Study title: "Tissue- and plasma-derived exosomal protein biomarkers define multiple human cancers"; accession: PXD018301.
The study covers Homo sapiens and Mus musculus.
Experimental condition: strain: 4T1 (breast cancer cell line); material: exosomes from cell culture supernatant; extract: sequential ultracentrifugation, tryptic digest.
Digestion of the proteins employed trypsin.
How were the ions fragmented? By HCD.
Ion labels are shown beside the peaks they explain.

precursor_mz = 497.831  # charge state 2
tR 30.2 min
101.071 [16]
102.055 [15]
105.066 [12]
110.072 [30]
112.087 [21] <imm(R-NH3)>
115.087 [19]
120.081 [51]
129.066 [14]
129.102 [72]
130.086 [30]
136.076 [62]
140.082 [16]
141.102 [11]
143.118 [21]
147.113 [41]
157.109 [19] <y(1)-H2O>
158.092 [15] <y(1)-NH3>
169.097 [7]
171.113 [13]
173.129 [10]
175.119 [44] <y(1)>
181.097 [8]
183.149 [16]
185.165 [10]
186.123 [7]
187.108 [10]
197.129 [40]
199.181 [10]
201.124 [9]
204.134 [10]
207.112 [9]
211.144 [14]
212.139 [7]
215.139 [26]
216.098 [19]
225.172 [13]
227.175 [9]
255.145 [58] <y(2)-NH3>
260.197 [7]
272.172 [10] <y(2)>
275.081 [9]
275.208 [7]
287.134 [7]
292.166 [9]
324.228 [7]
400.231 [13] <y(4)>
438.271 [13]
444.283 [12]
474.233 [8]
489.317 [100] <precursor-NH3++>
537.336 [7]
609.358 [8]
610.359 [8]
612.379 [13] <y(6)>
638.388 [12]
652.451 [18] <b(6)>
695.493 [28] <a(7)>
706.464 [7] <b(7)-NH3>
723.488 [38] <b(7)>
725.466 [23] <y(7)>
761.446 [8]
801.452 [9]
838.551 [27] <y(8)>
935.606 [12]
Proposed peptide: RLLLVGAPR, 99%
Mods: none | Chemical formula: C45H83N15O10 | Monoisotopic mass: 993.6447 Da | Matched intensity: 35% | Bond coverage: 7 of 8 | Observed mass: 993.647 Da